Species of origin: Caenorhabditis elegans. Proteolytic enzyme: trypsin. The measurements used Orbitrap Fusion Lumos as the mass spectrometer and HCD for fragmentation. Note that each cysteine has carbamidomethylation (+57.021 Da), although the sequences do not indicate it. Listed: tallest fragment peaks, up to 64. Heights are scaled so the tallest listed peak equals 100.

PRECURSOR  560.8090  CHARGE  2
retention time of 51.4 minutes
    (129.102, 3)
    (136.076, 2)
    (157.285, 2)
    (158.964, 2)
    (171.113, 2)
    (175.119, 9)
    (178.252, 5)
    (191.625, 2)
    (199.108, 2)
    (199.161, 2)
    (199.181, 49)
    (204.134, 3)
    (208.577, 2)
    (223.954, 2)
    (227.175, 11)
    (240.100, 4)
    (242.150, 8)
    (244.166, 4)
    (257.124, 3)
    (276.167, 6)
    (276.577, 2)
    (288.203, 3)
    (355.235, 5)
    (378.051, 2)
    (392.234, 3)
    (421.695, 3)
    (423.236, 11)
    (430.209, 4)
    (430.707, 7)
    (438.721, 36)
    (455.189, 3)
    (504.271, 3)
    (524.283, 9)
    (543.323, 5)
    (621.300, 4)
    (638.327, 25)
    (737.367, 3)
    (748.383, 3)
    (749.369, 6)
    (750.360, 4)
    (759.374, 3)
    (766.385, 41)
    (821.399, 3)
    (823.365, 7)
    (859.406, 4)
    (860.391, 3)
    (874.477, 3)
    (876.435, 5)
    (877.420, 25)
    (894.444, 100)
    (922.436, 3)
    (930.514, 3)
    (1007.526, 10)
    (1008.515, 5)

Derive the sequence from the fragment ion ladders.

The precursor is at m/z 560.8090, its charge is 2+, and its neutral mass is 1119.603 Da.

y series | from C-terminus | start H2O + H+ (19.018):
y1 175.119: +156.101 = R
y2 276.167: +101.048 = T
y3 423.236: +147.069 = F
y4 524.283: +101.047 = T
y5 638.327: +114.044 = N
y6 766.385: +128.058 = Q
y7 894.444: +128.059 = Q
y8 1007.526: +113.082 = L/I
Intact peptide (MH+) less the final y ion: 113.08 = L/I

For the b series, read from the N-terminus and start from a proton (1.007):
b2 227.175: +226.168 = a gap consistent with L/I + L/I
b3 355.235: +128.060 = Q

Matched peptide: IIQQNTFTR. Calculated mass: 1119.604 Da. Telling L from I takes more than these masses.

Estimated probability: 99%
Assigned peaks:
175.119 y1
199.181 a2
227.175 b2
242.150 internal IQ
257.124 internal QQ
276.167 y2
355.235 b3
423.236 y3
438.721 y7-H2O++
504.271 y8++
524.283 y4
621.300 y5-NH3
638.327 y5
766.385 y6
876.435 y7-H2O
877.420 y7-NH3
894.444 y7
1007.526 y8